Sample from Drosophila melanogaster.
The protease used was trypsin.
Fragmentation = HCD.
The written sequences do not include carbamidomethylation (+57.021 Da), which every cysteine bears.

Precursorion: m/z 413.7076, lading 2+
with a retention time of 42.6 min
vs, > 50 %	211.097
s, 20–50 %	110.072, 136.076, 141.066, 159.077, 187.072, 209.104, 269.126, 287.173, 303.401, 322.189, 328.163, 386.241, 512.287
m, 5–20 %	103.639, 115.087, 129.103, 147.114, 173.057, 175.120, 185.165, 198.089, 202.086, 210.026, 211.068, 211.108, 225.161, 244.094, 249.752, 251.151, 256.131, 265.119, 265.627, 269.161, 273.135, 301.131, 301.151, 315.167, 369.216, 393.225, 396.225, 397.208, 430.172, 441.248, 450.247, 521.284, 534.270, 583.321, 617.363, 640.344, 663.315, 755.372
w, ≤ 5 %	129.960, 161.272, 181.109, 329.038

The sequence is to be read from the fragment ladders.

The precursor ion at m/z 413.7076 carries charge 2+, so its neutral mass is 825.401 Da.

In the y series, reading runs from the C-terminus and begins at water plus a proton (19.018):
y? 328.163: +309.145 = an unread stretch
y? 441.248: +113.085 = L/I
y? 512.287: +71.039 = A
y? 583.321: +71.034 = A
y? 640.344: +57.023 = G
y? 755.372: +115.028 = D
The gap from the last y ion to the whole peptide (MH+) is 71.04, which corresponds to A

b ions read from the N-terminal end; the starting point is a proton (1.007):
b? 187.072: +186.065 = a gap (could be W, or A + D, or E + G, in either order)
b? 244.094: +57.022 = G

Result: ADGAAL<gap 309.145>, incomplete where a mass is shown. Leu and Ile weigh the same, so both are written L.

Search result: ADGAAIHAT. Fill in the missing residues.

The gap of 309.145 is HAT, calculated 309.144.
The peptide's calculated mass is 825.398 Da.

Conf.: firm
Peak assignments:
110.072	immonium H
159.077	a(2)
187.072	b(2)
244.094	b(3)
322.189	internal AIH
328.163	y(3)
393.225	internal AAIH
441.248	y(4)
512.287	y(5)
583.321	y(6)
640.344	y(7)
755.372	y(8)